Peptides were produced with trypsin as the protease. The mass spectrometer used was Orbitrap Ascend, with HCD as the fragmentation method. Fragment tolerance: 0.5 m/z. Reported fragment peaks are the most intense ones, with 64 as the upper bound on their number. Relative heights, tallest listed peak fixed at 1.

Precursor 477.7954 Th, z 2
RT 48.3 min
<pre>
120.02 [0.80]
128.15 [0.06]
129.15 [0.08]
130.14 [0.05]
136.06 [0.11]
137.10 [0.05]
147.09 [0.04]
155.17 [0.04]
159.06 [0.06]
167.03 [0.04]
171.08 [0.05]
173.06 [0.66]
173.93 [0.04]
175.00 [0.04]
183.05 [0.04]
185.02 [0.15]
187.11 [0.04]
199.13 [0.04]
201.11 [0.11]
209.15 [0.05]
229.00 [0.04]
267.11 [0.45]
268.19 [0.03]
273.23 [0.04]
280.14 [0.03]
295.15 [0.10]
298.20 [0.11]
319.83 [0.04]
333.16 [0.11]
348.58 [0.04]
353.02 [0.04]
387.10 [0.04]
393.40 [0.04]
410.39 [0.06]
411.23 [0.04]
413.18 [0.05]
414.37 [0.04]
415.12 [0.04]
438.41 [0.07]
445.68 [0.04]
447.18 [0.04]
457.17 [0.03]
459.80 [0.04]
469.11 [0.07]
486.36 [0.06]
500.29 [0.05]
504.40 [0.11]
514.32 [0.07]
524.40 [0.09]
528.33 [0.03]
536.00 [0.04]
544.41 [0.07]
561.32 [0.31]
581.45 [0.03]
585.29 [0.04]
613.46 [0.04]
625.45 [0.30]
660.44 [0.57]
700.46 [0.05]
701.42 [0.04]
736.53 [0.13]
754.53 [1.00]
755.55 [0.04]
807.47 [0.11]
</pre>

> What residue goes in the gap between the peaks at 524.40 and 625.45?
Between the peaks lies a gap of 101.05, matching threonine (T), for which the residue mass is 101.05.

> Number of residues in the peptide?
Residue count: 8.

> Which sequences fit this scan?
TVETLLLR[Label:13C(6)15N(4)] 99%

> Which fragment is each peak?
173.06 [a2]; 183.05 [b2-H2O]; 185.02 [y1]; 201.11 [b2]; 298.20 [y2]; 393.40 [y3-H2O]; 413.18 [b4-H2O]; 524.40 [y4]; 544.41 [b5]; 625.45 [y5]; 736.53 [y6-H2O]; 754.53 [y6]; 755.55 [y6 isotope]